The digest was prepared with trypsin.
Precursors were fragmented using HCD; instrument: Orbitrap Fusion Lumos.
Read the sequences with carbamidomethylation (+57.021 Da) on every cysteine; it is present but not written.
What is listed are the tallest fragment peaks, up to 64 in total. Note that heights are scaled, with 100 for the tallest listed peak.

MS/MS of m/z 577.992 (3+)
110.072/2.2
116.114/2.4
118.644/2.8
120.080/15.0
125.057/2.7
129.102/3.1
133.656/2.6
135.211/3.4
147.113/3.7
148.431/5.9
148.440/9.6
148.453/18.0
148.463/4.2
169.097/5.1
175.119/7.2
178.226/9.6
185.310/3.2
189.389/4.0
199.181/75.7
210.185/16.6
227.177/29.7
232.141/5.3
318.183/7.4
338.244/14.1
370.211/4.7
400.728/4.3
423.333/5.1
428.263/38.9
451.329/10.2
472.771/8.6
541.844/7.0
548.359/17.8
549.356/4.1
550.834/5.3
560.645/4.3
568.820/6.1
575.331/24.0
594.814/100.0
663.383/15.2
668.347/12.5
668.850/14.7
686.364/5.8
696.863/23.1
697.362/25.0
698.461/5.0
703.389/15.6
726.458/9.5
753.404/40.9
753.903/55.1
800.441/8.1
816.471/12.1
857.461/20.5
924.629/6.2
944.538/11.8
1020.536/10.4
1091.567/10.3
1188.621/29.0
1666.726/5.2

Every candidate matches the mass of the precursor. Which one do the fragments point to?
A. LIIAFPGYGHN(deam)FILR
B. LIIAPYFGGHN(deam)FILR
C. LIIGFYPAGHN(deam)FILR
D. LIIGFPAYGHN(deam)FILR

The answer is D.

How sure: 0.99
Peak annotations:
y10^2	594.814
a2	199.181
y13^2 isotope	753.903
y13^2	753.404
b2	227.177
y10	1188.621
y12^2 isotope	697.362
y12^2	696.863
y7	857.461
y4	548.359
y5	663.383
Imm-F	120.080
y11^2 isotope	668.850
y11^2	668.347
y8	1020.536
y9	1091.567
y6	800.441
int(IGF)	318.183
y1	175.119
int(PA)	169.097
y6^2	400.728
Imm-H	110.072